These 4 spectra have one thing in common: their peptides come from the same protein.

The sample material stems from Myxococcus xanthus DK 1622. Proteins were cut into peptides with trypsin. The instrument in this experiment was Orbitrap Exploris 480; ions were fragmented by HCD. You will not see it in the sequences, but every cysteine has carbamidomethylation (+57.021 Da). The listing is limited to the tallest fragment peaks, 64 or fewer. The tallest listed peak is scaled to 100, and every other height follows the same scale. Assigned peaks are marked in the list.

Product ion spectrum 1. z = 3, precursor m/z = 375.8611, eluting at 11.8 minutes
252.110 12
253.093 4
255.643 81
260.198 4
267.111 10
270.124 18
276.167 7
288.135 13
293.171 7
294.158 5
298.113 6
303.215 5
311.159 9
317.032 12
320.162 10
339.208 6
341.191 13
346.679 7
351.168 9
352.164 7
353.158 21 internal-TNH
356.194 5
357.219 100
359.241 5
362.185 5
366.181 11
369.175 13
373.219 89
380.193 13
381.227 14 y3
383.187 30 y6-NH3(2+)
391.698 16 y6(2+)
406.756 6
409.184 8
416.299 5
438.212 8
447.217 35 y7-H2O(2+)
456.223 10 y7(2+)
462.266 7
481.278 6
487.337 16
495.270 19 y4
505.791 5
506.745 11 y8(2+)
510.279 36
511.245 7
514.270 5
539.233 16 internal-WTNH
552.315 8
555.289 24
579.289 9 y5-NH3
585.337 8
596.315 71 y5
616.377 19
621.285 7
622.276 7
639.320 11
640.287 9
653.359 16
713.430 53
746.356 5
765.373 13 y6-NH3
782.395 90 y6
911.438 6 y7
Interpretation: LTEWTNHPK
Match probability: 0.99
Looks chimeric with: ANEVPEAIRK (3+), giving y2 303.215, y3 416.299, y4 487.337, y5 616.377, y6 713.430

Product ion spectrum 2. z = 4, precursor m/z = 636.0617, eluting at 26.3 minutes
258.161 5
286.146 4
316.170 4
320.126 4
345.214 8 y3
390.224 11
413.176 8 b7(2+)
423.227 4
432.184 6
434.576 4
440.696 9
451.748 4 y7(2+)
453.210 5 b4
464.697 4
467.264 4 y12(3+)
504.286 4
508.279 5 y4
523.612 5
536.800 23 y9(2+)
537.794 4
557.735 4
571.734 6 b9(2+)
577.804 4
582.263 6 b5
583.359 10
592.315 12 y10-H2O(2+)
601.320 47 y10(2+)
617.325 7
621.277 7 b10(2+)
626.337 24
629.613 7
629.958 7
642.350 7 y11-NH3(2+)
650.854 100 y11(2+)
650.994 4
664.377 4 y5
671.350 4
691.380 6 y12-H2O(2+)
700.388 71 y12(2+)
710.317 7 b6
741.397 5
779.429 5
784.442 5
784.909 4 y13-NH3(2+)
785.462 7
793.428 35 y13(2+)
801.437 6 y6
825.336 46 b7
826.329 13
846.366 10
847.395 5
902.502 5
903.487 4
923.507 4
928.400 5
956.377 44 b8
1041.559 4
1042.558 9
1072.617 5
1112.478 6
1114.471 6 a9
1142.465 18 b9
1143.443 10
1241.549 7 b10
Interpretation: DSLHEQDMWVVEGLTHRYPTK
Match probability: 0.99

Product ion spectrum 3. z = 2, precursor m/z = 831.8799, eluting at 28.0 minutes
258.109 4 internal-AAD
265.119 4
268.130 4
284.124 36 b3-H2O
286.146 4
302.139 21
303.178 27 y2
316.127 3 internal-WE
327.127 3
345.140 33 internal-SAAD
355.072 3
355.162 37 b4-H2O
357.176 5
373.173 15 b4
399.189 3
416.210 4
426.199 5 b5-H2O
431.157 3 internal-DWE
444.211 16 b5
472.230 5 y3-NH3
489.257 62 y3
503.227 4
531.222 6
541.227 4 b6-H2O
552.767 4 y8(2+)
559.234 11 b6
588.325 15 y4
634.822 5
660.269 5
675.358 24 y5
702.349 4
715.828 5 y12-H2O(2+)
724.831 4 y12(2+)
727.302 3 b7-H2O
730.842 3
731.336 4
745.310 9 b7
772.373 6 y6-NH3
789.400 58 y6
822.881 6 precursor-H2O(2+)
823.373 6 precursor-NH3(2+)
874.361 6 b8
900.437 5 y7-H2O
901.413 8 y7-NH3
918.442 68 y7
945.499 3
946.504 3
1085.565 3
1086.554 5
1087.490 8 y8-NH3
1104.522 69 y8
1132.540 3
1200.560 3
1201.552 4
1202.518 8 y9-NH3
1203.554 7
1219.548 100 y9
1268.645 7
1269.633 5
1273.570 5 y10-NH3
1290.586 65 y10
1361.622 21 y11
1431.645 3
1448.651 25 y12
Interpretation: DVSAADWENSVWQR
Match probability: 0.99

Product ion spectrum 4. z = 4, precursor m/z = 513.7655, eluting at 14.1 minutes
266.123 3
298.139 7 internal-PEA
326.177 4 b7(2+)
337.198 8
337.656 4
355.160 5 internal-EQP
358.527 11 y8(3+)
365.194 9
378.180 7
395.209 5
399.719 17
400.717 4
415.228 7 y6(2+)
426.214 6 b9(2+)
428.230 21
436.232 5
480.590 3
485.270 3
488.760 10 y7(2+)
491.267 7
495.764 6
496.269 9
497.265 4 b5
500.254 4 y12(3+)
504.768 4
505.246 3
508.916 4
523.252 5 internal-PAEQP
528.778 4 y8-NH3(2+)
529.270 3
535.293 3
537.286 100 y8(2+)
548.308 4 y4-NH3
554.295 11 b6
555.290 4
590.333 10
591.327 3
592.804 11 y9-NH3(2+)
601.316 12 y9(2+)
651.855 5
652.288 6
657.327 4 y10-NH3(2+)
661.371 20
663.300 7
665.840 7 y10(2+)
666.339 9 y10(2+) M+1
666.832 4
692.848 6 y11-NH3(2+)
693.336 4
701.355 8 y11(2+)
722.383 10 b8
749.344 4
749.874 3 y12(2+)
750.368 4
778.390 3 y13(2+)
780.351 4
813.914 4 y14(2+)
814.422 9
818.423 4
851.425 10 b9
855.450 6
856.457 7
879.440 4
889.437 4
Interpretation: AKPEAGPAEQPFTYPHRR
Match probability: 0.99
Looks chimeric with: GLGHAVLCAK (2+), giving b4 365.194, y3 378.180, b5 436.232, y4 491.267, y5 590.333, y6 661.371, y8 855.450

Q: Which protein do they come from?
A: L-lysine 2,3-aminomutase (MXAN_4699, Q1D3A8).

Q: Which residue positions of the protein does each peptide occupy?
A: AKPEAGPAEQPFTYPHRR (8-25), DVSAADWENSVWQR (40-53), LTEWTNHPK (123-131), DSLHEQDMWVVEGLTHRYPTK (135-155).

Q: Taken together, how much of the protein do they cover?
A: 62 of the 456 residues, or 14%.